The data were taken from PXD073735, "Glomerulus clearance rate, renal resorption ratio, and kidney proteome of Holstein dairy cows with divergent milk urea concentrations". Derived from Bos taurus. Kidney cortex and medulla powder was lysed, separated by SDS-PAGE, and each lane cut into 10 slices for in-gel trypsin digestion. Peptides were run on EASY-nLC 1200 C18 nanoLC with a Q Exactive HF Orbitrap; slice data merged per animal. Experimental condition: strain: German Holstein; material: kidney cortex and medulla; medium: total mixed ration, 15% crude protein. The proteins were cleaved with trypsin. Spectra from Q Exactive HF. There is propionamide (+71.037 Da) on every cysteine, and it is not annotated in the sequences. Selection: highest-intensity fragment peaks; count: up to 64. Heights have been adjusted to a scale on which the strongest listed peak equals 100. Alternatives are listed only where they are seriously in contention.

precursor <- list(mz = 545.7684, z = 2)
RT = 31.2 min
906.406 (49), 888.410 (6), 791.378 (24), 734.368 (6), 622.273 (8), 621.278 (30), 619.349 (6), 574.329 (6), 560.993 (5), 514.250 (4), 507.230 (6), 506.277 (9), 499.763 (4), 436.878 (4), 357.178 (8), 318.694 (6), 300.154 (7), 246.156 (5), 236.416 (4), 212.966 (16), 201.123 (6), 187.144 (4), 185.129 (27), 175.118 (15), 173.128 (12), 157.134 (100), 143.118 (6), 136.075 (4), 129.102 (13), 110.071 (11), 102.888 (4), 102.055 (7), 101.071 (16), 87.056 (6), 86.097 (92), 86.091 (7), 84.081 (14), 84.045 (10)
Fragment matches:
  175.118 y(1) +R
  507.230 y(4) +SNM
  621.278 y(5) +N
  734.368 y(6) +L
  791.378 y(7) +G
  906.406 y(8) +D
  185.129 b(2) +AI
  300.154 b(3) +D
  357.178 b(4) +G
  888.410 y(8)-H2O
  157.134 a(2)
  86.097 imm. L/I
  87.056 imm. N
Top hit: AIDGLNSNMR
Confidence: high, 99%
PTMs: none
Molecular formula: C43H75N15O16S
Mass error: -1.3 ppm
From protein: Dihydrodiol dehydrogenase 3 (P52898)
Species: Bos taurus
Residues the ladder does not order: A1-I2, S7-M9